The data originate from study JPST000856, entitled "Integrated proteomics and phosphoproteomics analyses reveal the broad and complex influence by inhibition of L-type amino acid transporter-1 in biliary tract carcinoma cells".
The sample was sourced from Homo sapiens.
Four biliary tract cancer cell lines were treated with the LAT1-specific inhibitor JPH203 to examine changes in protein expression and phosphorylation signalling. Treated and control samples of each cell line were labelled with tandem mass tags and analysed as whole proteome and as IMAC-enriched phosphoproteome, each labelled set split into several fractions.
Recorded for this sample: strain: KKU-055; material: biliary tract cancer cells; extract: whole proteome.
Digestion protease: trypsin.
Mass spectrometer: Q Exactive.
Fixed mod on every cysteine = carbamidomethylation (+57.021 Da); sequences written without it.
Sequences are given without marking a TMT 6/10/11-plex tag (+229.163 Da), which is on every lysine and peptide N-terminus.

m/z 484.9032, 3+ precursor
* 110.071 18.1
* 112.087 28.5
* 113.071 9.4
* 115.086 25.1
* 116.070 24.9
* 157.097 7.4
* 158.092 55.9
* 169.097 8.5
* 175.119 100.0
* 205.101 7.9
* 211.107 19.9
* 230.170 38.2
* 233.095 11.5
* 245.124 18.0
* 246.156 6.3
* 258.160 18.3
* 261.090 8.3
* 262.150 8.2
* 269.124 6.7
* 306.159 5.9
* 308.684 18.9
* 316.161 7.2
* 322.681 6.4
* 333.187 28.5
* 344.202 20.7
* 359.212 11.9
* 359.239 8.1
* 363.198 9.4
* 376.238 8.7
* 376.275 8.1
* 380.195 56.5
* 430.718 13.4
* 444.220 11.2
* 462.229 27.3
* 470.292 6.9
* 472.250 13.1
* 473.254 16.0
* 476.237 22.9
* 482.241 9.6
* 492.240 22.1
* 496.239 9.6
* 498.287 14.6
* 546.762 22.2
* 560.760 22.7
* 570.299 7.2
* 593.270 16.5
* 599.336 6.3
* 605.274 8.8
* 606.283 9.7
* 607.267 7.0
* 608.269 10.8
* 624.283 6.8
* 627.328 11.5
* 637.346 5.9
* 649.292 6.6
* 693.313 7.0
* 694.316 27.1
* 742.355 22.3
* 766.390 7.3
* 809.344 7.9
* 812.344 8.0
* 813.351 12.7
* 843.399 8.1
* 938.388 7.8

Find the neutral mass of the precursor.
Take the m/z, subtract 1.00728, multiply what remains by 3, and you get 1451.688 Da.

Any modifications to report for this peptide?
Nope.

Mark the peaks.
175.119 = y1, 262.150 = y2, 333.187 = y3, 462.229 = y4, 593.270 = y5, 694.316 = y6, 809.344 = y7, 938.388 = y8, 359.212 = b1, 258.160 = b2 2+, 322.681 = b3 2+, 380.195 = b4 2+, 430.718 = b5 2+, 496.239 = b6 2+, 560.760 = b7 2+, 158.092 = y1-NH3, 245.124 = y2-NH3, 316.161 = y3-NH3, 444.220 = y4-H2O, 498.287 = b2-NH3, 627.328 = b3-NH3, 742.355 = b4-NH3, 843.399 = b5-NH3, 205.101 = internal TM-CO, 233.095 = internal TM, 261.090 = internal ME, 112.087 = imm R-NH3, 230.170 = intact tag

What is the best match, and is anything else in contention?
#1 EREDTMEASR [0.99]